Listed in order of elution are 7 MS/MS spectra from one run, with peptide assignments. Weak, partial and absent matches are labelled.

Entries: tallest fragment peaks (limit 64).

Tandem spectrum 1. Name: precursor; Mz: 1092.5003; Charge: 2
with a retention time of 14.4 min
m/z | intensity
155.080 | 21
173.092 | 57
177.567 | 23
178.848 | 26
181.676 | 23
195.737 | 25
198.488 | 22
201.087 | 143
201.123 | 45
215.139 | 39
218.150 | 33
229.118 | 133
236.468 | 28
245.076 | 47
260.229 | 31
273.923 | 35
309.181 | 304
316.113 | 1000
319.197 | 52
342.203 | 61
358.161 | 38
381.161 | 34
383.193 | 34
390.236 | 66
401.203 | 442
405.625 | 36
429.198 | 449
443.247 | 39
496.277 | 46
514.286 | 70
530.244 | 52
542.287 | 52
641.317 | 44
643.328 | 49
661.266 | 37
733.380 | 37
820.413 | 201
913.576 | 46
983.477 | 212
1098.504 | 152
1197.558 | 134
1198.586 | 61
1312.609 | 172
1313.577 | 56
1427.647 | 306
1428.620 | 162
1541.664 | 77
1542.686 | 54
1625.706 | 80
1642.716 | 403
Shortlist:
  AEDLITNN[+0.9840]DVDYSTNQATAK, strong, 95%
Monoisotopic mass: 2182.9866 Da; Bond coverage: 14 of 19
Matched peaks: 316.113 b3; 429.198 b4; 401.203 a4; 1642.716 y15; 983.477 y9; 820.413 y8; 1312.609 y12; 1098.504 y10; 201.087 b2; 1197.558 y11; 229.118 int DL; 1625.706 y15-NH3; 1541.664 y14; 514.286 a5; 390.236 y4; 342.203 int DLI; 173.092 a2; 319.197 y3; 542.287 b5; 643.328 b6; 245.076 int ED; 201.123 y2-NH3; 443.247 int DLIT; 215.139 int IT; 358.161 int EDL; 733.380 y7; 218.150 y2

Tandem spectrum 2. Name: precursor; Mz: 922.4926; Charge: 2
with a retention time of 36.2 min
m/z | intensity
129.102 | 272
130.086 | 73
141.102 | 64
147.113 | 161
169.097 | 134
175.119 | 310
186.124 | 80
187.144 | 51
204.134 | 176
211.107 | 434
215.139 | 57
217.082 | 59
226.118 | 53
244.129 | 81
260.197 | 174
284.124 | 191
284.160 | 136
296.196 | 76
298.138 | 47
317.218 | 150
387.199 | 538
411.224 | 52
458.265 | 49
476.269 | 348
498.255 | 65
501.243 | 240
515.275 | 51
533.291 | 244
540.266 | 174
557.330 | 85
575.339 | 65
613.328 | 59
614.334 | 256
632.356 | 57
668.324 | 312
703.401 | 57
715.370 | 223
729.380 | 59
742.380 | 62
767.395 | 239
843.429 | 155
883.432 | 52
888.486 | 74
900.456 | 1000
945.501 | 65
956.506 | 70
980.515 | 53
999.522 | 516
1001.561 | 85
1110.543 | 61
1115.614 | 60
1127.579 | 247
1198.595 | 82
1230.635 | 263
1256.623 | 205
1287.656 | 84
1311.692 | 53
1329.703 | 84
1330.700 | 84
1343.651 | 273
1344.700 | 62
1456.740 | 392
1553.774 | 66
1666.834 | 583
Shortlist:
  ITDK[+57.0215]VDNLNQAVSEIK, very weak, 35%
  ITD[+57.0215]KVDNLNQAVSEIK, very weak, 25%
  [+57.0215]-ITDKVDNLNQAVSEIK, very weak, 15%
  other, very weak, 25%
The fragments leave the site open.
Matched peaks (first sequence): 476.269 y4; 129.102 y1-H2O; 1230.635 y11; 260.197 y2; 147.113 y1; 843.429 b7; 1001.561 y9; 557.330 y5-H2O; 1329.703 y12; 1330.700 y12 isotope; 1198.595 b10; 888.486 y8; 130.086 y1-NH3; 956.506 b8; 575.339 y5; 498.255 b4-NH3; 1115.614 y10; 729.380 b6; 215.139 b2; 1311.692 y12-H2O; 515.275 b4; 187.144 a2; 458.265 y4-H2O

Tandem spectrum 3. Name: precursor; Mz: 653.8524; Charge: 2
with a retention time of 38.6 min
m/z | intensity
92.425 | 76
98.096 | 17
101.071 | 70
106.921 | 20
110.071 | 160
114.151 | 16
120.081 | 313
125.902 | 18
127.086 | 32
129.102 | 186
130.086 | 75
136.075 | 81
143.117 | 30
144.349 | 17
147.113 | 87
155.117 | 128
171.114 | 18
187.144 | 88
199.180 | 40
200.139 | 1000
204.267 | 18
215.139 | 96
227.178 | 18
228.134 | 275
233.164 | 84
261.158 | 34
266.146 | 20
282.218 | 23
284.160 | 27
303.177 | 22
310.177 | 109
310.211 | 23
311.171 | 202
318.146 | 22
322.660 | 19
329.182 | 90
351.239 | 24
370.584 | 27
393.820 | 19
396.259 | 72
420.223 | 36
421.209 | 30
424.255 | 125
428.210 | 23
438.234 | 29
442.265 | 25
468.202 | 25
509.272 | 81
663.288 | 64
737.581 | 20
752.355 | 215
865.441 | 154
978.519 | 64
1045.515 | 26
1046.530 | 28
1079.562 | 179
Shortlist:
  [+57.0215]-GLTLINEAQYK, moderate, 65%
  other, very weak, 35%
Matched peaks: 200.139 a2; 228.134 b2; 752.355 y6; 311.171 b3-H2O; 129.102 y1-H2O; 1079.562 y9; 865.441 y7; 424.255 b4-H2O; 310.177 y2; 215.139 int LT; 329.182 b3; 187.144 int LT-CO; 147.113 y1; 136.075 imm Y; 509.272 y4; 130.086 y1-NH3; 101.071 imm Q; 978.519 y8; 420.223 y3-H2O; 421.209 y3-NH3; 438.234 y3; 442.265 b4; 428.210 int INEA

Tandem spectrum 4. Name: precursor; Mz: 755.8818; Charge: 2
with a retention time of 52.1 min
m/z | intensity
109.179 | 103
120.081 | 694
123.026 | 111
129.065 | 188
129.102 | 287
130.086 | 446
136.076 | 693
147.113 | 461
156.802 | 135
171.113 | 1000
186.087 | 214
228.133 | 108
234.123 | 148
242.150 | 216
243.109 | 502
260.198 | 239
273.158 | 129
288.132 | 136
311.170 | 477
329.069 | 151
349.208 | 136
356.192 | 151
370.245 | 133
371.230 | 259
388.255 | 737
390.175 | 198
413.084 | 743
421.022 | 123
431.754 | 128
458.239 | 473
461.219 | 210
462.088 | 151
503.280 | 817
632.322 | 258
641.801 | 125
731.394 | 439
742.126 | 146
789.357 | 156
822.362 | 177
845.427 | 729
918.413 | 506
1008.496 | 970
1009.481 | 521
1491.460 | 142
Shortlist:
  IGANFYNVEN[+0.9840]QIK, very strong, 99%
Monoisotopic mass: 1509.7464 Da; Bond coverage: 10 of 12
Matched peaks: 171.113 b2; 503.280 y4; 388.255 y3; 845.427 y7; 120.081 imm F; 136.076 imm Y; 243.109 int GAN; 147.113 y1; 130.086 y1-NH3; 731.394 y6; 129.102 y1-H2O; 371.230 y3-NH3; 632.322 y5; 260.198 y2; 242.150 b3; 186.087 int AN; 390.175 int GANF; 129.065 int GA; 356.192 b4; 370.245 y3-H2O

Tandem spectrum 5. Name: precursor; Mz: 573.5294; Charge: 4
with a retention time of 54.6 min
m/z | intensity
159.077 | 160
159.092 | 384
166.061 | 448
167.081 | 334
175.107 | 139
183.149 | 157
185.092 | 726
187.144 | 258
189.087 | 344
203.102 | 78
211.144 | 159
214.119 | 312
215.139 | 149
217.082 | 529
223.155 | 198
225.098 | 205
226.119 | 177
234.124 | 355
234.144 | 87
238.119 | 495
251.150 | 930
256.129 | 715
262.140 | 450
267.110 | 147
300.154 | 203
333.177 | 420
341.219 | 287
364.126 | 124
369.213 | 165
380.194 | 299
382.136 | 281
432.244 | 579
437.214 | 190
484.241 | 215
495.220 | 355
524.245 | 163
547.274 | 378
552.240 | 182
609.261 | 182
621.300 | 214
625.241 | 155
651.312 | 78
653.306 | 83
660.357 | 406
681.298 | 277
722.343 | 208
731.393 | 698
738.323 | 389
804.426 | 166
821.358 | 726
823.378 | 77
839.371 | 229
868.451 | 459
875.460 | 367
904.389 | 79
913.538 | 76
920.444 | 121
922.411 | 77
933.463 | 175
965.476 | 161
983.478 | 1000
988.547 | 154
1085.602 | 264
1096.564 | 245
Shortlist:
  IHEDWGTTPSAIN[+0.9840]HALDVADK, very strong, 99%
Monoisotopic mass: 2290.0866 Da; Bond coverage: 15 of 20
Matched peaks: 983.478 y9; 251.150 b2; 185.092 int PS; 821.358 b7-H2O; 256.129 int PSA; 731.393 y7; 432.244 y4; 238.119 int PSA-H2O; 868.451 y8; 262.140 y2; 333.177 y3; 660.357 y6; 738.323 b6; 159.092 imm W; 547.274 y5; 495.220 b4; 167.081 int PS-H2O; 380.194 b3; 382.136 int HED; 681.298 b5; 1096.564 y10; 839.371 b7; 484.241 int PSAIN[+0.9840]; 621.300 int PSAIN[+0.9840]H; 300.154 int TTP; 223.155 a2; 437.214 int AIN[+0.9840]H; 369.213 int PSAI; 965.476 y9-H2O; 159.077 int GT; 267.110 int HE; 175.107 int TT-CO; 364.126 int HED-H2O; 653.306 a5; 203.102 int TT; 922.411 b8-H2O

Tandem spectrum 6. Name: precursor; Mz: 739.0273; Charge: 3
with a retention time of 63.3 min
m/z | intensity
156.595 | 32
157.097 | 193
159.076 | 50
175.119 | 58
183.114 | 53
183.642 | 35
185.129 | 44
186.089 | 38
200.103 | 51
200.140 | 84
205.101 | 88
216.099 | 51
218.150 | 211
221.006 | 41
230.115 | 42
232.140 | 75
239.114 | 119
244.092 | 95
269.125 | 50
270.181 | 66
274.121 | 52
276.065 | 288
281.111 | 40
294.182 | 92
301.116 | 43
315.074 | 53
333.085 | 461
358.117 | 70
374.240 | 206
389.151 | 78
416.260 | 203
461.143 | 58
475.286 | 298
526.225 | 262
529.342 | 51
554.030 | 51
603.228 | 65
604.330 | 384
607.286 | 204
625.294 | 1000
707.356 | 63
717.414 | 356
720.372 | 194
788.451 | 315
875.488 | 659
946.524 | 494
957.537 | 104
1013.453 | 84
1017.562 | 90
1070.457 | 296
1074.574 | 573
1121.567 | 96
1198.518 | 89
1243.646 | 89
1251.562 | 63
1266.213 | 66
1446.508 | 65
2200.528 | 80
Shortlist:
  HTTN[+0.9840]AVIC[+57.0215]DGAGAASALETGVAK, strong, 95%
Monoisotopic mass: 2214.0587 Da; Bond coverage: 14 of 22
Matched peaks: 625.294 b6; 875.488 y9; 1074.574 y12; 946.524 y10; 333.085 int C[+57.0215]DG; 604.330 y6; 717.414 y7; 788.451 y8; 475.286 y5; 1070.457 b10; 276.065 int C[+57.0215]D; 526.225 b5; 218.150 y2; 374.240 y4; 607.286 b6-H2O; 720.372 b7-H2O; 157.097 int GV; 239.114 b2; 244.092 int DGA; 1017.562 y11; 1198.518 b12; 200.140 y2-H2O; 389.151 int IC[+57.0215]D; 274.121 int IC[+57.0215]; 200.103 int AGA; 159.076 int AS; 185.129 int AL; 301.116 int DGAG; 230.115 int AAS; 186.089 int GAG

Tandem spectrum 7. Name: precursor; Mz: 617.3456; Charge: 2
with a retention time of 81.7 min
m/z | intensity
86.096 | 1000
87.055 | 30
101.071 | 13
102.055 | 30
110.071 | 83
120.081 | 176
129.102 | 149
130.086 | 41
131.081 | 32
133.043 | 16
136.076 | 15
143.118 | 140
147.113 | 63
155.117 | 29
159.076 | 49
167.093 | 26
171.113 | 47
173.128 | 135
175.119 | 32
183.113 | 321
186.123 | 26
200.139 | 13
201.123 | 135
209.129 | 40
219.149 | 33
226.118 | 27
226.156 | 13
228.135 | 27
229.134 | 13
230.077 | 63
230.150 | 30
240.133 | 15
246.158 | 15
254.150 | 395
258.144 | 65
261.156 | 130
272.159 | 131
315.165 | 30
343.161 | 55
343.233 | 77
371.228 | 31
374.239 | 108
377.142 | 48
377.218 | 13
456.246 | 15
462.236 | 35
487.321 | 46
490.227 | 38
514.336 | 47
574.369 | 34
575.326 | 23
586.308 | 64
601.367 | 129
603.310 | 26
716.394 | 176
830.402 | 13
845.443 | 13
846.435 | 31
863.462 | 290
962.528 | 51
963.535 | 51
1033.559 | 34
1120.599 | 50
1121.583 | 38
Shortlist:
  ISAVFN[+0.9840]NILNK, strong, 95%
Monoisotopic mass: 1232.6765 Da; Bond coverage: 10 of 10
Matched peaks: 86.096 imm L/I; 254.150 b3-H2O; 183.113 b2-H2O; 863.462 y7; 120.081 imm F; 716.394 y6; 129.102 y1-H2O; 143.118 int AV-CO; 173.128 a2; 201.123 b2; 272.159 b3; 261.156 y2; 601.367 y5; 374.239 y3; 343.233 a4; 258.144 int SAV; 230.077 int N[+0.9840]N; 147.113 y1; 343.161 int N[+0.9840]NI; 963.535 y8 isotope; 962.528 y8; 1120.599 y10; 159.076 int SA; 377.142 int FN[+0.9840]N; 171.113 int AV; 487.321 y4; 130.086 y1-NH3; 490.227 int FN[+0.9840]NI; 1033.559 y9; 131.081 int SA-CO; 846.435 y7-NH3; 371.228 b4; 87.055 imm N; 228.135 int NI; 240.133 int SAV-H2O; 456.246 int N[+0.9840]NIL; 200.139 int NI-CO

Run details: Recorded for this sample: organism: Helicobacter pylori. Enzymatic digestion was performed using trypsin.